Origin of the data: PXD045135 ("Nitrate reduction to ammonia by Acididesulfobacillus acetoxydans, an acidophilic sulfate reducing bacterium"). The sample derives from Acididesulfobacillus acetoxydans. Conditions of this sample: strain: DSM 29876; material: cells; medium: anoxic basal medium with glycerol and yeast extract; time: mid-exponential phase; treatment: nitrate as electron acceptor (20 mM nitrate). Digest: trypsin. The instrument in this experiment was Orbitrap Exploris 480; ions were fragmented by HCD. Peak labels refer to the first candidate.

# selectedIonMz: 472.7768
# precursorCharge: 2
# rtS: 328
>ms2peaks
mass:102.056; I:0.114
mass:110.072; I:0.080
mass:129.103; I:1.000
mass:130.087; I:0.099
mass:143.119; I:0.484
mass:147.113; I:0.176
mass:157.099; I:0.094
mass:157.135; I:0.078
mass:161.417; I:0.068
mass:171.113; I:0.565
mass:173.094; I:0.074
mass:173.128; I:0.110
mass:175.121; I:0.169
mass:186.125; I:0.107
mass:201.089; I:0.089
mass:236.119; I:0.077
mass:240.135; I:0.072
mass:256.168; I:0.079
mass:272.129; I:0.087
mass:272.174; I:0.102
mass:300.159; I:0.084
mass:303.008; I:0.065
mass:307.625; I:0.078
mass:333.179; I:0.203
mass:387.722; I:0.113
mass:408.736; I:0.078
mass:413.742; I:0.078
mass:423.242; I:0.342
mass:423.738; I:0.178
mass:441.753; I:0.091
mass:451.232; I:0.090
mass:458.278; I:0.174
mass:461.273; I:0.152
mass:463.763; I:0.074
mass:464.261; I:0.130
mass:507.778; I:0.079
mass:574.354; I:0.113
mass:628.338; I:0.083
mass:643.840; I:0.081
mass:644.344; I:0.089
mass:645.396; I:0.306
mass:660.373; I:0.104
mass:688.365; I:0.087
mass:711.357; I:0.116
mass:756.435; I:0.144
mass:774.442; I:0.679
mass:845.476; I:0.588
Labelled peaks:
y1 +K: 147.11
y3 +AD: 333.18
y4 +K: 461.27
y5 +L: 574.35
y6 +A: 645.40
y7 +E: 774.44
y7(2+): 387.72
y8 +A: 845.48
y8(2+): 423.24
b2 +VA: 171.11
b3 +E: 300.16
y1-H2O: 129.10
y1-NH3: 130.09
y7-H2O: 756.44
a2: 143.12
precursor-NH3(2+): 464.26
internal AE-CO: 173.09
internal AE: 201.09
immonium E: 102.06
Best candidate: VAEALKADK
Certainty: confident, 99%
Elemental formula: C41H73N11O14
Calculated monoisotopic mass: 943.5338 Da
Matched intensity: 67%
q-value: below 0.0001
Protein match: Acetylglutamate kinase (argB, A0A8S0XVE9)
Location: 203-211
Precursor neutral mass: 943.539 Da
Order taken from the database: A7-D8